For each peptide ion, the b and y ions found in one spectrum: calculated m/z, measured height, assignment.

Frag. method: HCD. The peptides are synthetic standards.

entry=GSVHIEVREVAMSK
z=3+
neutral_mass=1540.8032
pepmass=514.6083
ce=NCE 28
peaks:
147.113;32 = y1
234.145;16 = y2
381.188;16 = b4
460.255;58 = y8^2+
494.272;16 = b5
504.267;5 = b9^2+
524.776;16 = y9^2+
553.801;11 = b10^2+
581.318;58 = y10^2+
589.320;42 = b11^2+
623.315;21 = b6
649.848;100 = y11^2+
654.840;21 = b12^2+
664.333;5 = y6
698.356;16 = b13^2+
699.382;21 = y12^2+
$$$$

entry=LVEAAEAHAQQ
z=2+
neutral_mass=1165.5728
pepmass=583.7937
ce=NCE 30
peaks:
147.076;65 = y1
213.160;100 = b2
275.135;4 = y2
342.202;22 = b3
413.239;9 = b4
483.231;20 = y4
527.252;15 = y10^2+
554.268;26 = y5
683.311;20 = y6
754.348;42 = y7
825.385;45 = y8
892.452;4 = b9
954.428;97 = y9
1020.511;8 = b10
1053.496;9 = y10
$$$$

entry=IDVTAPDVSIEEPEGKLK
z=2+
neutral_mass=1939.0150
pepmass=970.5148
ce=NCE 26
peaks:
229.118;11 = b2
260.197;6 = y2
328.187;17 = b3
429.234;17 = b4
445.313;6 = y4
500.271;50 = b5
671.409;39 = y6
720.883;67 = y13^2+
756.401;28 = y14^2+
800.451;11 = y7
806.925;28 = y15^2+
811.420;11 = b8
856.459;28 = y16^2+
913.973;17 = y17^2+
929.494;17 = y8
1042.578;11 = y9
1129.610;33 = y10
1228.678;11 = y11
1440.758;100 = y13
1511.795;6 = y14
$$$$

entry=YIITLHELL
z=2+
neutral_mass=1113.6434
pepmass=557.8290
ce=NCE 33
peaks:
132.102;19 = y1
245.186;6 = y2
277.155;100 = b2
371.218;2 = b6^2+
374.229;3 = y3
390.239;3 = b3
419.755;2 = y7^2+
435.740;6 = b7^2+
491.286;3 = b4
511.287;75 = y4
624.372;22 = y5
725.419;45 = y6
741.429;5 = b6
838.503;99 = y7
870.472;15 = b7
951.587;11 = y8
983.556;3 = b8
$$$$

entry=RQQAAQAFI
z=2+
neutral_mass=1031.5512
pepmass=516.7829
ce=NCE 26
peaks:
132.102;9 = y1
242.635;1 = b4^2+
278.154;7 = b5^2+
279.170;31 = y2
342.183;26 = b6^2+
350.207;3 = y3
377.701;44 = b7^2+
413.226;2 = b3
451.236;6 = b8^2+
478.266;1 = y4
484.263;5 = b4
555.300;11 = b5
683.358;31 = b6
754.395;100 = b7
901.464;25 = b8
$$$$

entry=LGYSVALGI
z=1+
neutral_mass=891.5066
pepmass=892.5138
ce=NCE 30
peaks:
171.113;29 = b2
189.123;37 = y2
302.207;24 = y3
334.176;49 = b3
373.245;16 = y4
421.208;78 = b4
472.313;13 = y5
520.277;41 = b5
591.314;100 = b6
704.398;13 = b7
761.419;16 = b8
$$$$

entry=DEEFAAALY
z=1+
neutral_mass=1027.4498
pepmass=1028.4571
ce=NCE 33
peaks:
182.081;3 = y1
245.077;50 = b2
295.165;11 = y2
374.119;100 = b3
521.188;33 = b4
592.225;41 = b5
663.262;51 = b6
734.299;30 = b7
$$$$

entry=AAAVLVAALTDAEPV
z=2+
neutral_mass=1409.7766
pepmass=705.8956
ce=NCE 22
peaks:
118.086;2 = y1
214.119;2 = b3
215.139;100 = y2
313.187;5 = b4
426.271;7 = b5
525.340;12 = b6
530.246;5 = y5
596.377;10 = b7
631.293;6 = y6
667.414;14 = b8
744.377;8 = y7
780.498;10 = b9
815.415;4 = y8
881.545;6 = b10
886.452;5 = y9
985.520;3 = y10
996.572;5 = b11
1067.609;11 = b12
1196.652;19 = b13
1197.672;9 = y12
$$$$

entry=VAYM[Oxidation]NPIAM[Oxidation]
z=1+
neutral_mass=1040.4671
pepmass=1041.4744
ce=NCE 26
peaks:
237.090;7 = y2
334.176;3 = b3
447.227;100 = y4
481.212;8 = b4
561.270;28 = y5
595.254;25 = b5
692.307;11 = b6
708.305;9 = y6
805.391;28 = b7
871.369;13 = y7
876.428;41 = b8
942.406;3 = y8
$$$$

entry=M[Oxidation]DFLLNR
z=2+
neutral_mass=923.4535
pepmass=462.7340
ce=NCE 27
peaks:
175.119;14 = y1
263.070;56 = b2
289.162;36 = y2
331.703;2 = y5^2+
402.246;99 = y3
410.138;48 = b3
515.330;100 = y4
523.222;7 = b4
662.398;84 = y5
777.425;37 = y6
$$$$

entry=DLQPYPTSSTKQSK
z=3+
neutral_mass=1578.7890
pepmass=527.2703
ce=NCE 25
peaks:
229.118;15 = b2
357.177;10 = b3
482.259;24 = y9^2+
563.791;6 = y10^2+
612.317;100 = y11^2+
676.346;9 = y12^2+
963.511;11 = y9
$$$$

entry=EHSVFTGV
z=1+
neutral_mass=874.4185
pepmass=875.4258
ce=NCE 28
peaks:
267.109;100 = b2
276.155;15 = y3
354.141;76 = b3
423.224;12 = y4
453.209;78 = b4
600.278;82 = b5
701.325;57 = b6
746.383;15 = y7
758.347;24 = b7
$$$$

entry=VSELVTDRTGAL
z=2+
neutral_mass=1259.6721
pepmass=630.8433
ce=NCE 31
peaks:
132.102;6 = y1
187.108;15 = b2
203.139;3 = y2
316.150;29 = b3
361.208;1 = y4
416.730;1 = y8^2+
429.234;25 = b4
517.309;10 = y5
528.303;3 = b5
632.336;16 = y6
733.384;100 = y7
832.452;76 = y8
900.479;2 = b8
945.536;33 = y9
1001.526;2 = b9
1058.548;3 = b10
1074.579;17 = y10
1129.585;3 = b11
1161.611;16 = y11
$$$$